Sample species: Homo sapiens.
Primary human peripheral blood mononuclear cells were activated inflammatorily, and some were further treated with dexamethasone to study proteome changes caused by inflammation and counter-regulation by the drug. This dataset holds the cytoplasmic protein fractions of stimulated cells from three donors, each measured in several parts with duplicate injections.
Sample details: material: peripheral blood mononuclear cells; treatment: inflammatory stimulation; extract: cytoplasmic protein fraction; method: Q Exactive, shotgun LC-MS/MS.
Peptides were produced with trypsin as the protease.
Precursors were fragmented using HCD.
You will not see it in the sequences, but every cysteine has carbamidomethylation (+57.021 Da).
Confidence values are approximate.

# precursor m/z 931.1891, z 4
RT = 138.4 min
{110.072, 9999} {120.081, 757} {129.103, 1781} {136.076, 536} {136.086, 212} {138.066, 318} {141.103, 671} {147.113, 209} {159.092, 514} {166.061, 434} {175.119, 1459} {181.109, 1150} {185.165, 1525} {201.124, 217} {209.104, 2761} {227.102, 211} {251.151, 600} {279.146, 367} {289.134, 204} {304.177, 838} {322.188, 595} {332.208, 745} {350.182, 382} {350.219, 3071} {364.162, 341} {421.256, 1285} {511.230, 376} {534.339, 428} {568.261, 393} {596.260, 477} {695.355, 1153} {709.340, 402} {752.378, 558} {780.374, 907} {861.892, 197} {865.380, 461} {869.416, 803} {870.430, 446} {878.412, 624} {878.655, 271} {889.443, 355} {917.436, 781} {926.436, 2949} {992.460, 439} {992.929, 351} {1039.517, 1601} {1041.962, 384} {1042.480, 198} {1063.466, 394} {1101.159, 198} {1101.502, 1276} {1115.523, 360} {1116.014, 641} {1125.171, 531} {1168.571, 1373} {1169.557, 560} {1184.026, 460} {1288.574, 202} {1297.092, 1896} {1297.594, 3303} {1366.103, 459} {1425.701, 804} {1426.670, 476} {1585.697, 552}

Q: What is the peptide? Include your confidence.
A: VIHALGQSWHPEHFVCTHCKEEIGSSPFFER
ID confidence: 0.99

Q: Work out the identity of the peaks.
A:
* 175.119 = y1
* 695.355 = y5
* 869.416 = y7
* 926.436 = y8
* 1039.517 = y9
* 1168.571 = y10
* 1297.594 = y11
* 1425.701 = y12
* 861.892 = y14^2
* 1041.962 = y17^2
* 1115.523 = y18^2
* 1184.026 = y19^2
* 1297.092 = y21^2
* 1063.466 = y26^3
* 1101.159 = y27^3
* 350.219 = b3
* 421.256 = b4
* 534.339 = b5
* 1288.574 = y21-NH3^2
* 1585.697 = y26-H2O^2
* 332.208 = b3-H2O
* 185.165 = a2
* 181.109 = int. HA-CO
* 209.104 = int. HA
* 227.102 = int. PE
* 251.151 = int. IH
* 289.134 = int. CK
* 322.188 = int. IHA
* 364.162 = int. HPE
* 511.230 = int. PEHF
* 110.072 = imm(H)
* 120.081 = imm(F)
* 159.092 = imm(W)

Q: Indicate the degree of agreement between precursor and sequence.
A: The calculated m/z comes out at 931.1911, for an error of -2.2 ppm.

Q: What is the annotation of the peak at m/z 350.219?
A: m/z 350.219 is b3: the first 3 residues (VIH), charge 1+.

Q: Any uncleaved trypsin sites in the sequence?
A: Cleavage was missed after K20, for a total of 1.

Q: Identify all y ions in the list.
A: y1, y5, y7, y8, y9, y10, y11, y12, y14, y17, y18, y19, y21, y26 and y27.